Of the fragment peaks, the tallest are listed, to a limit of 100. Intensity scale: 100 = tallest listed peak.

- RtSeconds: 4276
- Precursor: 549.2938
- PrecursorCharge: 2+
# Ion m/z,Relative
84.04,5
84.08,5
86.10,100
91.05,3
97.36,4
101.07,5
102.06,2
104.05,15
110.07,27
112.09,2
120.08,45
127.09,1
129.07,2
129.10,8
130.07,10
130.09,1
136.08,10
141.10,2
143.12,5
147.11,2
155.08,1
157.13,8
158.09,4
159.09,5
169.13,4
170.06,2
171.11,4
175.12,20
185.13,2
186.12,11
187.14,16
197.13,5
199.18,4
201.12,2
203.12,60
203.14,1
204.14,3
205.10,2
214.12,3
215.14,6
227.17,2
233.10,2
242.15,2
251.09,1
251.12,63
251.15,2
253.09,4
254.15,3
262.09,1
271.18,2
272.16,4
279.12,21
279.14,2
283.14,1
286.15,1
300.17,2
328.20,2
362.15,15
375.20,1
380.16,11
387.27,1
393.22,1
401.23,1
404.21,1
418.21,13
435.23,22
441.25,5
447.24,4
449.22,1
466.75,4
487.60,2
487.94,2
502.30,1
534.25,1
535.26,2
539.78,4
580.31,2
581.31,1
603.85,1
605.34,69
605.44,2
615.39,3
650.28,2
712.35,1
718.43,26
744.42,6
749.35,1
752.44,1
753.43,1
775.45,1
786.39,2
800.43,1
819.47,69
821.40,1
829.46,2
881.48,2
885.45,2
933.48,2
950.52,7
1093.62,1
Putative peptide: FMTIGLPYR, 99%
Modified residues: none
Molecular formula: C52H80N12O12S
Calculated mass: 1096.5739 Da
Precursor error: -0.8 ppm
Share of listed intensity explained: 68%
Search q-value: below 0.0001
Organism: Paracoccus denitrificans
Order not fixed by the main ion series: G5-L6, P7-Y8
Peak annotations: 86.10 [Imm-L/I] | 819.47 [y(7)] | 605.34 [y(5)] | 251.12 [a(2)] | 120.08 [Imm-F] | 718.43 [y(6)] | 435.23 [y(3)] | 279.12 [b(2)] | 175.12 [y(1)] | 187.14 [int. TI-CO] | 104.05 [Imm-M] | 362.15 [b(3)-H2O] | 418.21 [y(3)-NH3] | 380.16 [b(3)] | 136.08 [Imm-Y] | 950.52 [y(8)] | 215.14 [int. TI] | 197.13 [int. TI-H2O] | 143.12 [int. IG-CO] | 272.16 [int. TIG] | 158.09 [y(1)-NH3] | 171.11 [int. IG] | 466.75 [y(8)-H2O^2] | 254.15 [int. TIG-H2O] | 205.10 [int. MT-CO] | 233.10 [int. MT] | 112.09 [Imm-R-NH3] | 933.48 [y(8)-NH3] | 401.23 [y(7)-H2O^2]

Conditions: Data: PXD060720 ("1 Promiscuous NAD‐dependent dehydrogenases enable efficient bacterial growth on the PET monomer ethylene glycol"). The sample is from Paracoccus denitrificans SD1. Sample details: material: cells. Digestion protease: trypsin. Note that the data were acquired on Orbitrap Exploris 480 with HCD fragmentation.